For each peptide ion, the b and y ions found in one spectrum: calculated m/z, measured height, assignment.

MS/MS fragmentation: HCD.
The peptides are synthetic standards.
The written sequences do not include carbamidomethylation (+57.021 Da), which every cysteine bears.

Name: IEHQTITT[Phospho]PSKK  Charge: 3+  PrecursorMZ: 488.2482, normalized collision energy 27
147.113 21 y1
230.150 54 y4++
243.134 37 b2
275.208 7 y2
305.153 21 b5++
320.657 5 y5++
361.695 10 b6++
362.240 6 y3
371.181 28 y6++
380.193 18 b3
412.219 23 b7++
427.723 6 y7++
459.293 85 y4
508.251 16 b4
609.299 100 b5
610.805 97 y10++
640.307 10 y5
675.327 33 y11++
722.383 36 b6
741.354 91 y6
823.431 7 b7
955.486 10 y8

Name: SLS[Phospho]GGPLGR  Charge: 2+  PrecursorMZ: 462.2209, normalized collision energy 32
175.119 18 y1
201.123 52 b2
221.642 50 y4++
232.140 38 y2
250.153 5 y5++
345.224 10 y3
368.122 5 b3
418.705 1 y8++
442.277 100 y4
499.299 54 y5
556.320 94 y6
723.319 65 y7

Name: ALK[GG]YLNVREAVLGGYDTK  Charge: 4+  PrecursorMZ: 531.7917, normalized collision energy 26
147.113 2 y1
185.128 3 b2
248.160 13 y2
263.629 2 y4++
292.140 3 y5++
320.650 9 y6++
363.187 6 y3
377.193 13 y7++
424.907 3 b10+++
427.266 6 b3
512.279 1 y14+++
526.251 9 y4
583.272 19 y5
590.330 3 b4
601.338 8 b9++
636.857 56 b10++
640.294 100 y6
647.346 3 y16+++
686.391 90 b11++
703.414 3 b5
711.373 4 y13++
742.933 5 b12++
753.378 17 y7
767.915 1 y14++
771.444 2 b13++
799.954 1 b14++
916.525 1 b7
1272.706 1 b10